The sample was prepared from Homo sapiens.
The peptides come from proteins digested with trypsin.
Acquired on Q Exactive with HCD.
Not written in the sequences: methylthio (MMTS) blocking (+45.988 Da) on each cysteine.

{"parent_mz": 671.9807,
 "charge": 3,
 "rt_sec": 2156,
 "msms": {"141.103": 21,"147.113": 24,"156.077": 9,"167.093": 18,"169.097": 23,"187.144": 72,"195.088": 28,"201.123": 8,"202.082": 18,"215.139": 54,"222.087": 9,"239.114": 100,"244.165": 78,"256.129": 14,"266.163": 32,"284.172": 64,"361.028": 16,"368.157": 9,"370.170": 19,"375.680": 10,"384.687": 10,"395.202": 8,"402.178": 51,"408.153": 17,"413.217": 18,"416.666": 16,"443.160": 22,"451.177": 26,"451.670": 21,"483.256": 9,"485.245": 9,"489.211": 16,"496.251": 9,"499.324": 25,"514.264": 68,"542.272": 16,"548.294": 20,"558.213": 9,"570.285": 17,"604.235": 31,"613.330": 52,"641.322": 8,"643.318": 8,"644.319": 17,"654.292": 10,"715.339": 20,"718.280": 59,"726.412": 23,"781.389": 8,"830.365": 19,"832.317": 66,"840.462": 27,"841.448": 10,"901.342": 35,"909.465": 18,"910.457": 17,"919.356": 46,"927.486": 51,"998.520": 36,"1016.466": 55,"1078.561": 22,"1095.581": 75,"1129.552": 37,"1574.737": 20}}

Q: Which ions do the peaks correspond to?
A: PA-CO internal 141.10 | y1 147.11 | PA internal 169.10 | VT internal 201.12 | NS internal 202.08 | b2 239.11 | SPA internal 256.13 | y2-H2O 266.16 | y2 284.17 | TEH internal 368.16 | NSPA internal 370.17 | y3-H2O 395.20 | b3 402.18 | b7-NH3 2+ 408.15 | y3 413.22 | b7 2+ 416.67 | b8-H2O 2+ 451.18 | b8-NH3 2+ 451.67 | PASNI internal 483.26 | b4 489.21 | y4-H2O 496.25 | y4 514.26 | y10 2+ 548.29 | b5 604.24 | y5 613.33 | b6 718.28 | y6 726.41 | b7 832.32 | y7 840.46 | b8-H2O 901.34 | y8-NH3 910.46 | b8 919.36 | y8 927.49 | y9 998.52 | y10-NH3 1078.56 | y10 1095.58

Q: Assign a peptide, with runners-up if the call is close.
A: THYSDNNSPASNIVTEHK
ID confidence: near certain, 99%

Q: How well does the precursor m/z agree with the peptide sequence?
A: That is an error of +0.7 ppm, since the calculated m/z is 671.9802.

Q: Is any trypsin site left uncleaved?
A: There are none.